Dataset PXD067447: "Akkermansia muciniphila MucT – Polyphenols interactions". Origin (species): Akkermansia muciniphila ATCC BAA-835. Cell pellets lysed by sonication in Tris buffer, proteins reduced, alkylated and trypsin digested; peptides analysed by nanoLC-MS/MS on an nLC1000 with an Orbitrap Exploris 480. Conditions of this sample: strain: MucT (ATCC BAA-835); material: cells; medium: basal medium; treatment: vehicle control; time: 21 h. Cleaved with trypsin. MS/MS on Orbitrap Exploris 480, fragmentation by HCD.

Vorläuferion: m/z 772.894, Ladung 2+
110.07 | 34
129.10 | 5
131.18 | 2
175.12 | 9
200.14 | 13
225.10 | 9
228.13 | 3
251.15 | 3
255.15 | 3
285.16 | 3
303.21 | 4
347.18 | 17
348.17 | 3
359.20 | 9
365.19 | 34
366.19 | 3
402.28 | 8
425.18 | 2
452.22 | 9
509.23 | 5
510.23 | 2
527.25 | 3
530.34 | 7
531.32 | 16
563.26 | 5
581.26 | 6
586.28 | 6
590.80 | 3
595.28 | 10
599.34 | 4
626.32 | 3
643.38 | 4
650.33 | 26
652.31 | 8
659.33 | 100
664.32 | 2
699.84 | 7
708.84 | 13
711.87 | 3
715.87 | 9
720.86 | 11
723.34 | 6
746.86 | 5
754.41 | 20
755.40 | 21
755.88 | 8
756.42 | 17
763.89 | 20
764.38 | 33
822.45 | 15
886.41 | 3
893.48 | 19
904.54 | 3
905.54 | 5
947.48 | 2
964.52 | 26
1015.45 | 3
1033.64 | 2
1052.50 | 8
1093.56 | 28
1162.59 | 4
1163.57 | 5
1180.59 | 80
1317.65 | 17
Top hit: NLHSEAAYEQVRK
Assignment confidence: 99%
Modified residues: none | Formula: C66H105N21O22
Peaks accounted for:
110.07: immonium H
129.10: y(1)-H2O
200.14: a(2)
225.10: int HS
228.13: b(2)
251.15: int LH
303.21: y(2)
347.18: b(3)-H2O
348.17: b(3)-NH3
365.19: b(3)
402.28: y(3)
425.18: int HSEA
452.22: b(4)
530.34: y(4)
563.26: b(5)-H2O
581.26: b(5)
590.80: y(10)++
650.33: y(11)-H2O++
652.31: b(6)
659.33: y(11)++
699.84: b(12)++
715.87: y(12)++
723.34: b(7)
763.89: precursor-H2O++
764.38: precursor-NH3++
822.45: y(6)
886.41: b(8)
893.48: y(7)
964.52: y(8)
1015.45: b(9)
1093.56: y(9)
1162.59: y(10)-H2O
1163.57: y(10)-NH3
1180.59: y(10)
1317.65: y(11)